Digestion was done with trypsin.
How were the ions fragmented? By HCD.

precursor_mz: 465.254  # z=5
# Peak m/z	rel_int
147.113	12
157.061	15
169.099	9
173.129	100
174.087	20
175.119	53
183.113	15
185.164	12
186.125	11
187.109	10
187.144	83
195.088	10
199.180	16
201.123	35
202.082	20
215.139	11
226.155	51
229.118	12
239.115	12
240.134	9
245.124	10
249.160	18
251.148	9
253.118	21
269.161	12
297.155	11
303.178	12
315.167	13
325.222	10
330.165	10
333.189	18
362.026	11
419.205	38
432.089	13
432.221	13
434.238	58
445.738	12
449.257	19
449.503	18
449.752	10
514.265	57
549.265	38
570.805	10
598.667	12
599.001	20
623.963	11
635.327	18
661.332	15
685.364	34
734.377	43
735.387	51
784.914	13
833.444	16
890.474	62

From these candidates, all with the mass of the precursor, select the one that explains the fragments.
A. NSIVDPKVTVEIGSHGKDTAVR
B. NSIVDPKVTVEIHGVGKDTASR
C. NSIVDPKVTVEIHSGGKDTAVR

NSIVDPKVTVEIHGVGKDTASR, choice B. Ion types: b and y; matched: 9 for A, 16 for B and 11 for C.

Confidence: 0.99
Fragment matches: 173.129 is int SI-28, 174.087 is a2, 175.119 is y1, 183.113 is int SI-18, 186.125 is int GK, 195.088 is int HG, 201.123 is int SI, 202.082 is b2, 226.155 is int PK, 229.118 is int VE, 245.124 is y2-17, 251.148 is int IH, 297.155 is b3-18, 315.167 is b3, 325.222 is int PKV, 330.165 is int TVE, 333.189 is y3, 434.238 is y4, 445.738 is y9^2, 514.265 is y10^2, 549.265 is y5, 570.805 is y11^2, 598.667 is y17^3, 599.001 is y17^3 isotope, 635.327 is y12^2, 734.377 is y7, 735.387 is y14^2, 784.914 is y15^2, 833.444 is y8, 890.474 is y9